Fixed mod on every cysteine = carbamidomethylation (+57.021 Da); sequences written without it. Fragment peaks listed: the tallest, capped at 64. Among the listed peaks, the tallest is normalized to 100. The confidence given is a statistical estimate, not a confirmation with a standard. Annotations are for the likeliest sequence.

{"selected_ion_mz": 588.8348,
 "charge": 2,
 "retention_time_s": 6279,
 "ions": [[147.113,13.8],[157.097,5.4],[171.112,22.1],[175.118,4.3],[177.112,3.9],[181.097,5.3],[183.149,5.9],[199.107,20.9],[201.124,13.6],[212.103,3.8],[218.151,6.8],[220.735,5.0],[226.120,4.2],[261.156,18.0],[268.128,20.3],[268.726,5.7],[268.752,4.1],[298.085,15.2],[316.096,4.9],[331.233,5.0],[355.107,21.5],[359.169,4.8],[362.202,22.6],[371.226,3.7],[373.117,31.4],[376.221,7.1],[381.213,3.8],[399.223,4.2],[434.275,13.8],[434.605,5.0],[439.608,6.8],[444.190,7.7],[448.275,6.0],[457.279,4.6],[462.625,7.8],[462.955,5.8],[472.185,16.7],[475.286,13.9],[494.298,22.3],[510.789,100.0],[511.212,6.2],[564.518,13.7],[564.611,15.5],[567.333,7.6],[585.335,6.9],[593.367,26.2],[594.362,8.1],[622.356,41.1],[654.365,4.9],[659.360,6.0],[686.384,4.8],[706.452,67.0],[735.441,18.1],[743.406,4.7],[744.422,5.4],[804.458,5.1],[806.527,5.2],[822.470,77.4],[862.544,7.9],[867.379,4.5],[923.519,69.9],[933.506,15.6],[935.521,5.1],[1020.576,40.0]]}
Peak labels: y1 147.113, y2 261.156, y3 362.202, y4 475.286, y5 622.356, y6 735.441, y7 822.470, y8 923.519, y9 1020.576, y9^2+ 510.789, b1 157.097, y4-18 457.279, y7-18 804.458, int(PT-28) 171.112, int(PT-18) 181.097, int(PT) 199.107, int(SI) 201.124, int(PTSI) 399.223
Candidate peptides:
#1 (carb)-LPTSIFLTNK, very high
Modifications: carbamylation on the N-terminus
Calculated monoisotopic mass: 1175.6550 Da
Explained intensity: 51%
From protein: Protein arginine N-methyltransferase 5 (PRMT5, O14744)
Position in protein: 231-240
Protein's organism: Homo sapiens
Order not fixed by the main ion series: none

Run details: Sample from Homo sapiens. Experimental condition: strain: NB4; material: cells; medium: RPMI-1640; method: label-free nanoLC-MS/MS, Q Exactive, Top10 HCD. Ion dissociation was performed by HCD.